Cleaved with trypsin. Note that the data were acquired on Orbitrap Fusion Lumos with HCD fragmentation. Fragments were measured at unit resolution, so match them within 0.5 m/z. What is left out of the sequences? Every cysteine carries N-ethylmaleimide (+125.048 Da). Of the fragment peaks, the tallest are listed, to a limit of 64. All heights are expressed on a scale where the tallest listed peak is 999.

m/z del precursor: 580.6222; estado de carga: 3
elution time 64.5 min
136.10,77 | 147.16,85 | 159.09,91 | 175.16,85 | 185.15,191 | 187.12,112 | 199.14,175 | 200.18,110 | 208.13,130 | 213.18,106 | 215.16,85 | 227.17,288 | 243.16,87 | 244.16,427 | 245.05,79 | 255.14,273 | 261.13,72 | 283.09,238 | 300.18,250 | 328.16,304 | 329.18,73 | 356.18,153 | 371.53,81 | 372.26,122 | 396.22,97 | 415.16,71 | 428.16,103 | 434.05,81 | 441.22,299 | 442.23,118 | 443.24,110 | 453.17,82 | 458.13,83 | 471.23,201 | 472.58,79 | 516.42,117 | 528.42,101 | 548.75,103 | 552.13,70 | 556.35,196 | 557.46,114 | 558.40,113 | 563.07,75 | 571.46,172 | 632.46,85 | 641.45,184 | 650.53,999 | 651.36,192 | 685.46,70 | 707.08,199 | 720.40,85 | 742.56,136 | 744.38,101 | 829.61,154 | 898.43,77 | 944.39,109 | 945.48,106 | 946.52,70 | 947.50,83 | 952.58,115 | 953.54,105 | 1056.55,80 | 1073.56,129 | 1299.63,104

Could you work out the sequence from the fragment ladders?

The uncharged mass of the precursor at m/z 580.6222 (3+) is 1738.845 Da.

Here is the y series, read from the C-terminus and starting from water plus a proton (19.018):
y1 147.16: +128.14 = K/Q
y2 244.16: +97.00 = P
y3 372.26: +128.10 = K/Q
y5 556.35: +184.09 = perhaps A + L/I, or P + S (order unknown)
y6 685.46: +129.11 = E
y7 742.56: +57.10 = G
y8 829.61: +87.05 = S
y9 944.39: +114.78 = D
y10 1073.56: +129.17 = E
y12 1299.63: +226.07 = perhaps E + P, or L/I + L/I (order unknown)
Last y -> MH+ (whole peptide): 440.22 = unidentified residues

For the b series, read from the N-terminus and start from a proton (1.007):
b2 328.16: +327.15 = perhaps C(+125.05) + V (order unknown)
b3 441.22: +113.06 = L/I

Result: [327.15 Da]L[226.07 Da]EDSGE[184.09 Da](K/Q)P(K/Q), incomplete where a mass is shown. L stands for leucine or isoleucine, which have the same mass.

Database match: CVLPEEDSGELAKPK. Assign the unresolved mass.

327.15: C(nem)V, 327.125 by calculation
226.07: PE, 226.095 by calculation
184.09: LA, 184.121 by calculation
Calculated mass 1738.845 Da; observed 1738.845 Da.

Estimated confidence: high, 99%
What each peak is: y1 147.16, y2-NH3 227.17, y2 244.16, a2 300.18, b2 328.16, y3 372.26, y8(2+) 415.16, y12(3+) 434.05, b3 441.22, b3 M+1 442.23, y9(2+) 472.58, b9(2+) or y10-H2O(2+) 528.42, y5 556.35, y12-H2O(2+) 641.45, y12(2+) 650.53, y6 685.46, y13(2+) 707.08, y7 742.56, y8 829.61, y9 944.39, y10-NH3 1056.55, y10 1073.56, y12 1299.63